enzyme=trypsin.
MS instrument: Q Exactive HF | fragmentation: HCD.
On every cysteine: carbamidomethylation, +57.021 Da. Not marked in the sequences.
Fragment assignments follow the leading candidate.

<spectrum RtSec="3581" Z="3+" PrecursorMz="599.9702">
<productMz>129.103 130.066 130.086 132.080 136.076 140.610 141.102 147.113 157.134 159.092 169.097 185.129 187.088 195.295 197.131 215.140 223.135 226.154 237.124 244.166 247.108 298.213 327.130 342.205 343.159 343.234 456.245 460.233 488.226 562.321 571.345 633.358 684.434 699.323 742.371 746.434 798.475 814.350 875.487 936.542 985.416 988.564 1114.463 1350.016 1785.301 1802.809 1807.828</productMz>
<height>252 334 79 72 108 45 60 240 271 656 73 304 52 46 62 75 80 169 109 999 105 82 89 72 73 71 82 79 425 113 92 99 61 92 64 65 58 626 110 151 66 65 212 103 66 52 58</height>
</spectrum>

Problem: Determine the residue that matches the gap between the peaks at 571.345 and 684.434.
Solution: The interval measures 113.089 and matches leucine or isoleucine (L/I), residue mass 113.084.

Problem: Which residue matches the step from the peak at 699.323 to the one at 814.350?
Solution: A residue mass of 115.027, that of aspartate (D), matches the observed gap of 115.027.

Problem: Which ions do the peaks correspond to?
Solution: y1 = 147.113, y2 = 244.166, y3 = 343.234, y5 = 571.345, y6 = 684.434, y7 = 798.475, b4 = 488.226, b6 = 699.323, b7 = 814.350, b9 = 1114.463, y1-H2O = 129.103, y1-NH3 = 130.086, y2-H2O = 226.154, a2 = 247.108, a4 = 460.233, int. VP = 197.131, int. PND = 327.130, int. IDL = 342.205, int. NID = 343.159, int. NIDL = 456.245, immonium Y = 136.076, immonium W = 159.092

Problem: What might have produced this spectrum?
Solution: [Gln->pyro-Glu]-QYGRPNDWNIDLVPK - secure

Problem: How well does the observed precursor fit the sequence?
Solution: Taking 599.9688 as the calculated m/z, the error equals +2.3 ppm.

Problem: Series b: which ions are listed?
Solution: b4, b6, b7 and b9.

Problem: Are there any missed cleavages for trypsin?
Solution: No, none.